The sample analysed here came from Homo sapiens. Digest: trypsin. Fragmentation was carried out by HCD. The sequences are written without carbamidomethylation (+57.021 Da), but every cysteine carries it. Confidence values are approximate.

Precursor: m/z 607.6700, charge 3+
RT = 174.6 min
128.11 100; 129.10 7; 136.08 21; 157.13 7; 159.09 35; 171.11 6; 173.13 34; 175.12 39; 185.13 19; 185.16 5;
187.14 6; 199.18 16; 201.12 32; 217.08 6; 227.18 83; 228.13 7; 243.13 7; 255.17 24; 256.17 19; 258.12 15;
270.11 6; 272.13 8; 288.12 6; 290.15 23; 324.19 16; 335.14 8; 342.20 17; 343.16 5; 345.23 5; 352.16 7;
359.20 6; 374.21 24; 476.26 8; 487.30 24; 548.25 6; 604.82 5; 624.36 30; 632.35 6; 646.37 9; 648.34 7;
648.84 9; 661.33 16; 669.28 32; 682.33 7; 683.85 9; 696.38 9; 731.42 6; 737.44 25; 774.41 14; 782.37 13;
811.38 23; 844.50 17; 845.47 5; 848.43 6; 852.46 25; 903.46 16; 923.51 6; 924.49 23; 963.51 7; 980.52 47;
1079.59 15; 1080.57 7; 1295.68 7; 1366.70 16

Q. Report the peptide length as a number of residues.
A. The peptide has 16 residues.

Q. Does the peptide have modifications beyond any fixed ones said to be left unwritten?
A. Yes, namely acetylation on the N-terminus.

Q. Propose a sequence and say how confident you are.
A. [Acetyl]-LVSLASEVQDLHLAQR
P(correct): 99%

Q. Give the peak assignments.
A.
128.11 → a1
227.18 → a2
980.52 → y8
175.12 → y1
173.13 → int. SL-28
201.12 → int. SL
624.36 → y5
737.44 → y6
852.46 → y7
487.30 → y4
374.21 → y3
255.17 → b2
185.13 → int. LA
342.20 → b3
1366.70 → y12
324.19 → b3-18
1079.59 → y9
683.85 → y12^2
648.84 → y11^2+i
648.34 → y11^2
1295.68 → y11
157.13 → int. LA-28
963.51 → y8-17
228.13 → int. VQ
270.11 → int. ASE-18
217.08 → int. SE
288.12 → int. ASE
343.16 → int. VQD
604.82 → y10^2